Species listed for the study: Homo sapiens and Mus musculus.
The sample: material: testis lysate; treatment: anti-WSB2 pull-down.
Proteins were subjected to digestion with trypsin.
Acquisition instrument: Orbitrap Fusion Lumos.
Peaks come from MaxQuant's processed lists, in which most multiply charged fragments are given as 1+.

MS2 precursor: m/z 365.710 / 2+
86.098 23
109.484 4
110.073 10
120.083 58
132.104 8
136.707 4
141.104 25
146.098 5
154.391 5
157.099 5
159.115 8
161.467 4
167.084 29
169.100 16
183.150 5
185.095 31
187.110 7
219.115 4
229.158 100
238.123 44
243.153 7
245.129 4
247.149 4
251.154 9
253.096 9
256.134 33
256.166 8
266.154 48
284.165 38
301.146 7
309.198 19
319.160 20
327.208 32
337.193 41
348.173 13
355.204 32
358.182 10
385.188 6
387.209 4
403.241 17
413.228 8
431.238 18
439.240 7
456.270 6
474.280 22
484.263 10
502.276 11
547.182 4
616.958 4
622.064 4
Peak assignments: {"229.158": "y2", "120.083": "immonium F", "86.098": "immonium L/I", "502.276": "b5", "484.263": "b5-H2O", "132.104": "y1", "245.129": "b2"}
Suggested sequence: FPGSLPL
P(correct): 0.70
Alternative assignments: anything else (prob. 0.30)
Neutral mass: 729.405 Da